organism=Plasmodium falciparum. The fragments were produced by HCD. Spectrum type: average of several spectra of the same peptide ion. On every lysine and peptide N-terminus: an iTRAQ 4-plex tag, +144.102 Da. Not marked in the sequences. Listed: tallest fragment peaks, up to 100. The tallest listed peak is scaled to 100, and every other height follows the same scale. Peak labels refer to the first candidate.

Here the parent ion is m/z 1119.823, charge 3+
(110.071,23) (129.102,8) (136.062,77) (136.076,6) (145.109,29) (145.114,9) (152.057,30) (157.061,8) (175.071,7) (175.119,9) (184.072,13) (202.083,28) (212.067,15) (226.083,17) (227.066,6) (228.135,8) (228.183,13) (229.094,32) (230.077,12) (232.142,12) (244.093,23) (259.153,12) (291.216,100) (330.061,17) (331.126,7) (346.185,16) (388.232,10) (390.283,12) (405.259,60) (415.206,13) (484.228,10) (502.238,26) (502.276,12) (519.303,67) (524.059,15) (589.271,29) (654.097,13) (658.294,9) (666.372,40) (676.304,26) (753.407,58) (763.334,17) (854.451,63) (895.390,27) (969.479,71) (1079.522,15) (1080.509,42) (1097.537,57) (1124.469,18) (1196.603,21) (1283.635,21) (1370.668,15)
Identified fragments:
y1: 291.216
y2: 405.259
y3: 519.303
y4: 666.372
y5: 753.407
y6: 854.451
y7: 969.479
y8: 1097.537
y9: 1196.603
y10: 1283.635
y11: 1370.668
b1: 232.142
b2: 346.185
b8: 895.390
y2-17: 388.232
y3-17: 502.276
y8-18: 1079.522
y8-17: 1080.509
b3-18: 415.206
b4-18: 502.238
b5-18: 589.271
b6-18: 676.304
b7-18: 763.334
internal SS-18: 157.061
internal SS: 175.071
internal NS-18: 184.072
internal NS: 202.083
internal VQ: 228.135
internal NN: 229.094
internal QD: 244.093
tag ion: 145.109
ID: SNSSSSSNNNSNNSNSSSSSSVQDTSFNNK - 90%
Chemical formula: C122[13C]6H205N43[15N]2O61 | Calculated monoisotopic mass: 3356.4465 Da | Explained intensity: 74% | Backbone bonds with an ion: 14 of 29